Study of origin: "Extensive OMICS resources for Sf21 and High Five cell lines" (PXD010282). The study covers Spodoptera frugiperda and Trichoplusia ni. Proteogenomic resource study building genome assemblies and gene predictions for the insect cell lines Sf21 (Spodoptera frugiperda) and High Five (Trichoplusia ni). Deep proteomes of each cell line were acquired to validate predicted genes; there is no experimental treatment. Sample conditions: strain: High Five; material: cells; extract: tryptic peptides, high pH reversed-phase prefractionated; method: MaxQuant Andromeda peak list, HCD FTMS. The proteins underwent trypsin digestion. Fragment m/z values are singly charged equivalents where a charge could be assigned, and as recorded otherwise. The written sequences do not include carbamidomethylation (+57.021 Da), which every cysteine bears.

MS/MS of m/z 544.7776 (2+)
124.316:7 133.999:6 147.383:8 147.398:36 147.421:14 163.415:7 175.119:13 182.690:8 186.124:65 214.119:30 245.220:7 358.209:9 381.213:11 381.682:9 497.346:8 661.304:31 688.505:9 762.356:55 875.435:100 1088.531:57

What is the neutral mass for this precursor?
1087.541 Da, i.e. (m/z − 1.00728) × 2.

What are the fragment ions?
175.119 → y1+
661.304 → y5+
762.356 → y6+
381.682 → y6++
875.435 → y7+
214.119 → b2+
186.124 → a2+

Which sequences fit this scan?
NVITGEHYR
Certainty: 0.98

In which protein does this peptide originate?
Membralin isoform X1 (LOC118265916, A0A9R0DP02, Spodoptera frugiperda), residues 350 to 358; it is shared, with other genes numbering 2.

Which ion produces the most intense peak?
The peak at m/z 875.435 belongs to y7+, i.e. the last 7 residues (ITGEHYR), charge 1+.

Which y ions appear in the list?
y1, y5, y6 and y7.